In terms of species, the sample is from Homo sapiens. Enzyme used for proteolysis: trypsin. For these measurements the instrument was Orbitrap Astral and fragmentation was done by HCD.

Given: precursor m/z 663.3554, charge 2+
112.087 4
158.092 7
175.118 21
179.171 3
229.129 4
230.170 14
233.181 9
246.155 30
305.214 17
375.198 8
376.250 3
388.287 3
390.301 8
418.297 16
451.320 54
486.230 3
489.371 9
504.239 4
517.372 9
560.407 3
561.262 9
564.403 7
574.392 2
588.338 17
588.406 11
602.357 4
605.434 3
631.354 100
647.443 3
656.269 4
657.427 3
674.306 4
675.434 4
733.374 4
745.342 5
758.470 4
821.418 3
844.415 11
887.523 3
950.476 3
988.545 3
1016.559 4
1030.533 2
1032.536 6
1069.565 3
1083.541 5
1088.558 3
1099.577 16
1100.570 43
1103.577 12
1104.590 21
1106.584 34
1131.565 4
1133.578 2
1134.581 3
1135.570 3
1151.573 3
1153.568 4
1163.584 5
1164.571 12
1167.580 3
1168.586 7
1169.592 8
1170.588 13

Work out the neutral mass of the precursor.
Evaluating 2 × (m/z − 1.00728) gives 1324.696 Da.

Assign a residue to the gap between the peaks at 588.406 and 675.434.
The difference is 87.028, which corresponds to serine (S), residue mass 87.032.

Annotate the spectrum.
y1+ +R: 175.118
y2+ +A: 246.155
y3+ +E: 375.198
y4+ +E: 504.239
b1+ +[+304.2071]-L: 418.297
b3+ +VA: 588.406
b4+ +S: 675.434
y1-NH3+: 158.092
y2-NH3+: 229.129
y4-H2O+: 486.230
y6-CH4SO+: 674.306
y7-CH4SO+: 745.342
y8-CH4SO+: 844.415
b4-H2O+: 657.427
b5-CH4SO+: 758.470
b7-CH4SO+: 1016.559
b8-H2O+: 1133.578
a1+: 390.301
a2+: 489.371
a3+: 560.407
a4+: 647.443
precursor-CH4SO++: 631.354
immonium R-NH3: 112.087
intact tag: 305.214
b8-H2O+ 13C: 1134.581

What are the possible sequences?
#1 [+304.2071]-LVASM[+15.9949]EEAR [99%]

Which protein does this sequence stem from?
Plectin (PLEC, Q15149), residues 2685 to 2693.

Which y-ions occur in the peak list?
y1, y2, y3 and y4.

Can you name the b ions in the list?
b1, b3 and b4.

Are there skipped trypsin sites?
There are none.